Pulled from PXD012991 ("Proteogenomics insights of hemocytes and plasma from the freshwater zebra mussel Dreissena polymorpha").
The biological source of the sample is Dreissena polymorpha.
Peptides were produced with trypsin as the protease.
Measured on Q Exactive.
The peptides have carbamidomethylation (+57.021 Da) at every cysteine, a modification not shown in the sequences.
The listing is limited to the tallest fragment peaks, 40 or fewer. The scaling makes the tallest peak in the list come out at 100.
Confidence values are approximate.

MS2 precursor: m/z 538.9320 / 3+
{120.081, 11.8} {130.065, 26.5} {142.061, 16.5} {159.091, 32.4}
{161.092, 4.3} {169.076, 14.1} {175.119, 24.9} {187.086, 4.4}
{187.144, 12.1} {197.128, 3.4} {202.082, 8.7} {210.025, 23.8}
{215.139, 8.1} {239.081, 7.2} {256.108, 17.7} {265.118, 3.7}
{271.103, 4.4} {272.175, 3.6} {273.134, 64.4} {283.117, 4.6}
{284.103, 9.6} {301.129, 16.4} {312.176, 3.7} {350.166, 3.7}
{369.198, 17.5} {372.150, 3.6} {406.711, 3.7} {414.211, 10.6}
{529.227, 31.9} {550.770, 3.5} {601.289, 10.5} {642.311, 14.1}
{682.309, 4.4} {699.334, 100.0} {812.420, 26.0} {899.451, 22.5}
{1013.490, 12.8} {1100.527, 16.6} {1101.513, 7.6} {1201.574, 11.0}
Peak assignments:
699.334,y6
273.134,a2
159.091,immonium W
529.227,y4
812.420,y7
175.119,y1
899.451,y8
369.198,y3
1100.527,y10
301.129,b2
642.311,y5
1013.490,y9
187.144,IT-CO internal
1201.574,y11
414.211,b3
601.289,y11²⁺
284.103,b2-NH3
202.082,SN internal
215.139,IT internal
283.117,b2-H2O
682.309,y6-NH3
265.118,y4²⁺
406.711,y7²⁺
350.166,y6²⁺
312.176,y2
550.770,y10²⁺
197.128,IT-H2O internal
Suggested sequence: NWITSNSLGLCGHR
Match probability: 0.99
Modifications: only the fixed ones | Elemental formula: C68H107N23O21S | Theoretical neutral mass: 1613.7733 Da | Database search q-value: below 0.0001 | From protein: Protein disulfide-isomerase (DPMN_114495, A0A9D4QRL5) | Position in protein: 223-236 | Species: Dreissena polymorpha